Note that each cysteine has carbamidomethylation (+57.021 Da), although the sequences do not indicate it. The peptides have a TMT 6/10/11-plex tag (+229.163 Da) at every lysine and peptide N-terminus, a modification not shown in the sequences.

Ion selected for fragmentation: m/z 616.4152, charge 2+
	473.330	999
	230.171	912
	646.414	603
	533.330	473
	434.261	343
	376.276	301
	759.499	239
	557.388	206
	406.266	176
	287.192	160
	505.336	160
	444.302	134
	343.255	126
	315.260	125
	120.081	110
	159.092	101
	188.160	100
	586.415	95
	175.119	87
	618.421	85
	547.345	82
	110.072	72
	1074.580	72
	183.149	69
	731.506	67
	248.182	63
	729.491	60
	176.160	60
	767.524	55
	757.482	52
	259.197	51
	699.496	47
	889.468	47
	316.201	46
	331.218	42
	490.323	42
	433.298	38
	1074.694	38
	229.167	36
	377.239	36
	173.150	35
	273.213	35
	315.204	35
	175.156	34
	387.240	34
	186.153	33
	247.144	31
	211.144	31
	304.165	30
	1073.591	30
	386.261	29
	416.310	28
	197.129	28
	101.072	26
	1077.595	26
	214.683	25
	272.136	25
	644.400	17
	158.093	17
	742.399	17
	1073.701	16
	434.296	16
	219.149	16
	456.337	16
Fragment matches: 120.081 (immonium F); 183.149 (int(LP-28)); 211.144 (int(LP)); 219.149 (int(FV-28)); 230.171 (tag ion); 247.144 (int(FV)); 259.197 (a1); 287.192 (b1); 376.276 (y1); 406.266 (a2); 434.261 (b2); 473.330 (y2); 505.336 (a3); 533.330 (b3); 586.415 (y3); 618.421 (a4); 646.414 (b4); 699.496 (y4); 731.506 (a5); 759.499 (b5)
Proposed sequence: GFVLLPK (0.99)
Modified residues: only the fixed ones | Molecular formula: C55[13C]8H104N10[15N]2O12 | Calculated monoisotopic mass: 1230.8106 Da | Explained intensity: 69% | Bonds covered: 6 of 6 | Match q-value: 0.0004 | Source protein: Coronin-7 (Coro7, Q9D2V7) | Taxon: Mus musculus | Residues whose order the peaks leave open: none

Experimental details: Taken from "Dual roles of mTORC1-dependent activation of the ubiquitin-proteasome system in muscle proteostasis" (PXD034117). Species: Mus musculus. Sample details: material: skeletal muscle. Proteolysis: trypsin. Instrument of acquisition: Q Exactive HF.